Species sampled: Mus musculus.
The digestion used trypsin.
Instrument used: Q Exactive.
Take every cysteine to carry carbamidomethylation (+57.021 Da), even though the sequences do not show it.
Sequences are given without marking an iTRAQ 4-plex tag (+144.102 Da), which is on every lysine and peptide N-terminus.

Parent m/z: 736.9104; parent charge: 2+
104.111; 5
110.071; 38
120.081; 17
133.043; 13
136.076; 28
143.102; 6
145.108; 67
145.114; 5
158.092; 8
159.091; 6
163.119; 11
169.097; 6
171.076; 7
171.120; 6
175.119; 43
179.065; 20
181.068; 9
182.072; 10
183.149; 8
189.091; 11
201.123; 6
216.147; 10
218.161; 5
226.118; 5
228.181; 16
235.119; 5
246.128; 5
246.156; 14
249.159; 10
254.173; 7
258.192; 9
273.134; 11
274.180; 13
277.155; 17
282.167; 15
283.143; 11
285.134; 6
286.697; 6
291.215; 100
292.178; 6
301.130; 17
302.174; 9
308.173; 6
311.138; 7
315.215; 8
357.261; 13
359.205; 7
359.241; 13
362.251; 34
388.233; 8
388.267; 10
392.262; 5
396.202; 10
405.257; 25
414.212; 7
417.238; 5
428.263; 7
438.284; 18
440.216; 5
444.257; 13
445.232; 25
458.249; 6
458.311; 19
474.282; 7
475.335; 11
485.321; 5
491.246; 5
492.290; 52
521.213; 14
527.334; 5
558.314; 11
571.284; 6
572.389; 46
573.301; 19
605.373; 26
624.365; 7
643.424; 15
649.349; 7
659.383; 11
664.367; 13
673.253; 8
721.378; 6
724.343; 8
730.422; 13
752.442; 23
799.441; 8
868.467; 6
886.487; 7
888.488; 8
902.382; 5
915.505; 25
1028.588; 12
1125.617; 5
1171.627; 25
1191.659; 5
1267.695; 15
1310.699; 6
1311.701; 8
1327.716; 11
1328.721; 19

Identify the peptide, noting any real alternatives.
HYIYFLSNK
Chance of being right: 0.99

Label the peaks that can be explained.
  110.071 H immonium
  120.081 F immonium
  136.076 Y immonium
  145.108 cleaved tag
  254.173 a1
  282.167 b1
  291.215 y1
  388.233 y2-NH3
  405.257 y2
  417.238 a2
  440.216 int. YIY
  445.232 b2
  474.282 y3-H2O
  492.290 y3
  558.314 b3
  605.373 y4
  721.378 b4
  752.442 y5
  915.505 y6
  1028.588 y7
  1191.659 y8

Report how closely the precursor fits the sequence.
Computed m/z 736.9106, giving -0.3 ppm error.

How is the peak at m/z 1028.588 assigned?
The peak at m/z 1028.588 is the ion y7, which here means the last 7 residues (IYFLSNK), charge 1+.